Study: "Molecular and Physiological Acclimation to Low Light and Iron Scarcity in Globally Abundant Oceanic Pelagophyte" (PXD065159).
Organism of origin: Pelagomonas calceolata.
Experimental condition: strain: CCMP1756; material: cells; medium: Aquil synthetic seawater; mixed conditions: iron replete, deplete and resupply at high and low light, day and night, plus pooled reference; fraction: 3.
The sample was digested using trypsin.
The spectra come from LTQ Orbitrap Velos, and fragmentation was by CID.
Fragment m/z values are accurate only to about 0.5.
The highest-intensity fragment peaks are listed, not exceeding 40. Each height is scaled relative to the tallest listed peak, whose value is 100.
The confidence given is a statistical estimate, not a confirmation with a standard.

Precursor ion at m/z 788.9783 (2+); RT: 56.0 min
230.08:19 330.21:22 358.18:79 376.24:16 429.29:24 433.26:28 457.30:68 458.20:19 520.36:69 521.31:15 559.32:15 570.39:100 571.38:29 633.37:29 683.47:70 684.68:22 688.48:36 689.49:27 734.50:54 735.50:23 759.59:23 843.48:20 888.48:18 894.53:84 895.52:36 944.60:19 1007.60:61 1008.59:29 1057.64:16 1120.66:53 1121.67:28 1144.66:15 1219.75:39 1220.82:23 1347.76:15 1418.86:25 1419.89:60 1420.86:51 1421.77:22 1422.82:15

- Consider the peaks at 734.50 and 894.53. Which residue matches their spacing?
  The match is cysteine (C) with carbamidomethylation: gap 160.03, residue mass 160.03.

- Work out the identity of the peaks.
  376.24: y1
433.26: y2
520.36: y3
633.37: y4
734.50: y5
894.53: y6
1007.60: y7
1120.66: y8
1219.75: y9
358.18: b1
457.30: b2
570.39: b3
683.47: b4
843.48: b5
944.60: b6
1057.64: b7
1144.66: b8
330.21: a1
429.29: a2
458.20: b2 isotope
521.31: y3 isotope
571.38: b3 isotope
735.50: y5 isotope
895.52: y6 isotope
1008.59: y7 isotope
1121.67: y8 isotope
1220.82: y9 isotope

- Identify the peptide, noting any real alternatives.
  * (+229.16)-QVLLC(+57.02)TISGK(+229.16) [almost certain]